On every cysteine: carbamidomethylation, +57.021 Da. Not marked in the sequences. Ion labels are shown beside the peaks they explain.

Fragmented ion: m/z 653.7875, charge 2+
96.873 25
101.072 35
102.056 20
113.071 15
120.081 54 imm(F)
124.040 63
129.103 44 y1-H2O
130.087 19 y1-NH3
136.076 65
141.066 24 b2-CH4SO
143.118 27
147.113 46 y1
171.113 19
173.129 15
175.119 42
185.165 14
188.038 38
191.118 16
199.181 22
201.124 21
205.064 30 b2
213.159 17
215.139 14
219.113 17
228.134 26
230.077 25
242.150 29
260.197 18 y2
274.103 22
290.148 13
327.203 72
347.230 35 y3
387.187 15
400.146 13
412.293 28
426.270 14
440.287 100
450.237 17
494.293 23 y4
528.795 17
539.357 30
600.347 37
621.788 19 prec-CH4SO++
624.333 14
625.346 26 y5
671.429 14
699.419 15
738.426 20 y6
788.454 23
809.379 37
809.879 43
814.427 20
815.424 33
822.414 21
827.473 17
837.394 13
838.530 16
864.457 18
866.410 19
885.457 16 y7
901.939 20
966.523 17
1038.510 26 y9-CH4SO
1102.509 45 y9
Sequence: GM[Oxidation]GCM[Oxidation]LMFSLK, probability 0.98
Molecular formula: C54H91N13O16S4; Monoisotopic mass: 1305.5590 Da; Mass error: +1.1 ppm; Intensity explained: 26%; Precursor neutral mass: 1305.560 Da

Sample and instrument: Sample details: organism: Synechococcus; treatment: cyanophage infection. The sample was digested using trypsin. Fragment spectra were generated by HCD and measured on Q Exactive.